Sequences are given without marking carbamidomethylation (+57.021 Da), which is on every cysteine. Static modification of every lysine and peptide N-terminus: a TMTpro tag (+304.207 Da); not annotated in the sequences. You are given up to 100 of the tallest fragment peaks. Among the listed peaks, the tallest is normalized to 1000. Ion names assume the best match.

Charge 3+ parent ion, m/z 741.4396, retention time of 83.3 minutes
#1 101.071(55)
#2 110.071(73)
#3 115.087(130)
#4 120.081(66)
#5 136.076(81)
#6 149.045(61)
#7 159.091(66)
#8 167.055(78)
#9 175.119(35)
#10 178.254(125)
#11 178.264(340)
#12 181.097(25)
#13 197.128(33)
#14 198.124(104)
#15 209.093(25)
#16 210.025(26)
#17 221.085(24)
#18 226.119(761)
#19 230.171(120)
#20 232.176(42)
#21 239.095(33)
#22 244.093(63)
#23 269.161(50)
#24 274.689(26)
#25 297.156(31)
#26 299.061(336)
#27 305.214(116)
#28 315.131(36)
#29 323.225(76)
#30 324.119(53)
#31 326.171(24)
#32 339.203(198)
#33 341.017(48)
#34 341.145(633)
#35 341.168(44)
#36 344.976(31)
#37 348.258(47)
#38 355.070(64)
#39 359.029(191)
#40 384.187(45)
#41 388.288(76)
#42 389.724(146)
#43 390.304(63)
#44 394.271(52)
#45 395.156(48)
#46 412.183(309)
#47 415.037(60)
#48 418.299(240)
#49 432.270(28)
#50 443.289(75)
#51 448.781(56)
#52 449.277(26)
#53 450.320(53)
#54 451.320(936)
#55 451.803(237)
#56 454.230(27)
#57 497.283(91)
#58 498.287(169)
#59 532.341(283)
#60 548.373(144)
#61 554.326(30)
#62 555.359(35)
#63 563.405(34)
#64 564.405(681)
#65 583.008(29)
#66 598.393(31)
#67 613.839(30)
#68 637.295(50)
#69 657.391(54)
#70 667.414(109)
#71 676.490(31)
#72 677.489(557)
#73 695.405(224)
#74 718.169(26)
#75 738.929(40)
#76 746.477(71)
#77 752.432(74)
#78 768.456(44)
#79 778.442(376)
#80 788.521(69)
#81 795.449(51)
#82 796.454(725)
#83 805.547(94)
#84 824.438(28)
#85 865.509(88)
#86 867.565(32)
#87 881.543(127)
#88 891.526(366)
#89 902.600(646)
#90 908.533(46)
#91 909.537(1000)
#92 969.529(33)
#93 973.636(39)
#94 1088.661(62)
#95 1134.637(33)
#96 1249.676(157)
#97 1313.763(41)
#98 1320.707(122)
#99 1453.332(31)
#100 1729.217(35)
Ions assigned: [(451.32, "y1 +K"), (564.41, "y2 +L"), (677.49, "y3 +L"), (805.55, "y4 +Q"), (902.60, "y5 +P"), (451.80, "y5++"), (973.64, "y6 +A"), (1088.66, "y7 +D"), (1313.76, "y9 +PQ"), (657.39, "y9++"), (418.30, "b1 +L"), (532.34, "b2 +N"), (695.41, "b3 +Y"), (796.45, "b4 +T"), (909.54, "b5 +L"), (1249.68, "b8 +PQD"), (1320.71, "b9 +A"), (788.52, "y4-NH3"), (443.29, "y5-NH3++"), (778.44, "b4-H2O"), (891.53, "b5-H2O"), (390.30, "a1"), (667.41, "a3"), (768.46, "a4"), (881.54, "a5"), (198.12, "internal-PQ-CO"), (226.12, "internal-PQ"), (244.09, "internal-QD"), (297.16, "internal-APQ"), (315.13, "internal-QDA"), (339.20, "internal-LPQ"), (341.15, "internal-PQD"), (412.18, "internal-PQDA"), (454.23, "internal-LPQD"), (637.30, "internal-PQDAPQ"), (101.07, "imm(Q)"), (136.08, "imm(Y)"), (305.21, "tag ion")]
Top candidate: LNYTLPQDAPQLLK (near certain, 99%)
PTMs: only the fixed ones; Error: +0.1 ppm; Backbone bonds with an ion: 12 of 13; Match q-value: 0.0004; Source protein: Nebulin-related-anchoring protein (Nrap, Q80XB4); Stretches of unproven order: P6-Q7

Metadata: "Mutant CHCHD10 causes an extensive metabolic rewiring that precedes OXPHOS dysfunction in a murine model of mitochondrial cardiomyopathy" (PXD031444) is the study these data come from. Sample origin: Mus musculus. Conditions of this sample: material: heart. Proteins were subjected to digestion with trypsin. Run on Orbitrap Fusion Lumos, fragmented with HCD.